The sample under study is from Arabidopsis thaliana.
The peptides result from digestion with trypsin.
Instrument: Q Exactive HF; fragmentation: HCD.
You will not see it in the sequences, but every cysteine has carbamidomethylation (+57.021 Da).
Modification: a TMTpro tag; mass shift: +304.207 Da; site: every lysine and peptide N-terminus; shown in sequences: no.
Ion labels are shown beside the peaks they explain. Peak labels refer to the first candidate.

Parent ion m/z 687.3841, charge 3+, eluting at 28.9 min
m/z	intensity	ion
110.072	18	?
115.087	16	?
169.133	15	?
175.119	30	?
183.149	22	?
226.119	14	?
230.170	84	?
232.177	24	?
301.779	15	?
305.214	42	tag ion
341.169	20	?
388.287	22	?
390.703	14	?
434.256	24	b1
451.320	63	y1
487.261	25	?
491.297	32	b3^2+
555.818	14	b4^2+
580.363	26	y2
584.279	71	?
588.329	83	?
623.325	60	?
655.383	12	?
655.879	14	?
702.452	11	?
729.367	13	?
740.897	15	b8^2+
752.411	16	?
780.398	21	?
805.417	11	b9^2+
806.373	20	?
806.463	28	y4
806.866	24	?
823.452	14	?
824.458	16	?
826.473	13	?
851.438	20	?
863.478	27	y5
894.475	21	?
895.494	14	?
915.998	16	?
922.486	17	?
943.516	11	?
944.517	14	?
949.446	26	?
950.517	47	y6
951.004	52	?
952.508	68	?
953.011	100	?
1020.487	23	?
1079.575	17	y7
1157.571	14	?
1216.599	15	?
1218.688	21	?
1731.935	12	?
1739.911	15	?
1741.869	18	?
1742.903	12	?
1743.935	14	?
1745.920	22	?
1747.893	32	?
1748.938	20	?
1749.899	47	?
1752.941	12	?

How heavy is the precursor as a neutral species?
Neutral mass: 2059.130 Da; formula: (m/z − 1.00728) × 3.

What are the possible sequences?
EKDESGPEEK (prob. 99%)

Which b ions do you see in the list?
b1, b3, b4, b8 and b9.

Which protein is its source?
Uncharacterized protein (At1g56660, A0A384KN78), residues 140 to 149; it is shared, with other genes numbering 4.

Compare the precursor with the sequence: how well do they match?
Compared with the calculated m/z (687.3824), the error amounts to +2.4 ppm.

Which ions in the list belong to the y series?
y1, y2, y4, y5, y6 and y7.